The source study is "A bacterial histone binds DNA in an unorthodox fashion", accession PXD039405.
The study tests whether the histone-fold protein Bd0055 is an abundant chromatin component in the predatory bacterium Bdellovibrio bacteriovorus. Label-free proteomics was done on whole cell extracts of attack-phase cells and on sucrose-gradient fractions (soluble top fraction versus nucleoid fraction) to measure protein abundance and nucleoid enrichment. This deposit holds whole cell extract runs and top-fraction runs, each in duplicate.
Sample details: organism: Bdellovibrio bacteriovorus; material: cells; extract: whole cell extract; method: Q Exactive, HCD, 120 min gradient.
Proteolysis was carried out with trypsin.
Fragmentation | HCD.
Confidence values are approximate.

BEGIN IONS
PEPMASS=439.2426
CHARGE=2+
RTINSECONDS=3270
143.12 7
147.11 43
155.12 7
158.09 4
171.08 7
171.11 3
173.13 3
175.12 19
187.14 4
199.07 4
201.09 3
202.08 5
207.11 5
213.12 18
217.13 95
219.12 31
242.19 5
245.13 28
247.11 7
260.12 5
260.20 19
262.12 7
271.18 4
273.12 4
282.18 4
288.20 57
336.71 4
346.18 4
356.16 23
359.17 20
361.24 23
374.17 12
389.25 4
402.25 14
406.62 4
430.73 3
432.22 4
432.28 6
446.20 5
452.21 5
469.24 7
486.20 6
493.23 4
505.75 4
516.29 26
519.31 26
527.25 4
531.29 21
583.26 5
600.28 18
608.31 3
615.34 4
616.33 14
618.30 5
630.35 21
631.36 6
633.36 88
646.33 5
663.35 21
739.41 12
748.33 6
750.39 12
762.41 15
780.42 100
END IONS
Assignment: PFNSATLK
Confidence: near certain
Runners-up: none
Modified residues: none
Chemical formula: C40H64N10O12
Calculated monoisotopic mass: 876.4705 Da
Precursor mass error: +0.1 ppm
Cleavages seen: 7 of 7
Neutral mass: 876.471 Da
Residues the ladder does not order: none
Marked peaks: 147.11 y1; 260.20 y2; 361.24 y3; 432.28 y4; 519.31 y5; 633.36 y6; 780.42 y7; 245.13 b2; 359.17 b3; 446.20 b4; 242.19 y2-H2O; 615.34 y6-H2O; 616.33 y6-NH3; 762.41 y7-H2O; 600.28 b6-H2O; 217.13 a2; 430.73 prec-NH3 2+; 202.08 internal NS; 260.12 internal SAT; 262.12 internal FN; 273.12 internal NSA; 374.17 internal NSAT